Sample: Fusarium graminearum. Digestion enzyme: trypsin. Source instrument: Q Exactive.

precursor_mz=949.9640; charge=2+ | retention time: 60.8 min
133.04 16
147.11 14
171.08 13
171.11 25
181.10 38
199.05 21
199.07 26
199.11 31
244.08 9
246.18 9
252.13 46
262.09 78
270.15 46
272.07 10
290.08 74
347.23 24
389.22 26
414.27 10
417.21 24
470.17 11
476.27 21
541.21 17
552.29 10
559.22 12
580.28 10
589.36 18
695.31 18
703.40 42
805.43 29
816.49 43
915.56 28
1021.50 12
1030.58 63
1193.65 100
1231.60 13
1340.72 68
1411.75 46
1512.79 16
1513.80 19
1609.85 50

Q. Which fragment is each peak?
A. a1 (133.04) | y1 (147.11) | int(PT-CO) (171.11) | int(PT-H2O) (181.10) | int(PT) (199.11) | y2 (246.18) | int(PTA-H2O) (252.13) | a2 (262.09) | int(PTA) (270.15) | b2-H2O (272.07) | b2 (290.08) | y3 (347.23) | int(PTAF) (417.21) | b4-H2O (470.17) | y4 (476.27) | b5-H2O (541.21) | b5 (559.22) | int(PTAFY) (580.28) | y5 (589.36) | int(PTAFYD) (695.31) | y6 (703.40) | y14²⁺ (805.43) | y7 (816.49) | y8 (915.56) | y9 (1030.58) | y10 (1193.65) | y11 (1340.72) | y12 (1411.75) | y13 (1512.79) | y13+i (1513.80) | y14 (1609.85)

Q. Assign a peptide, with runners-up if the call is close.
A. C(cam)EPTAFYDVLNLETVK
Estimated confidence: near certain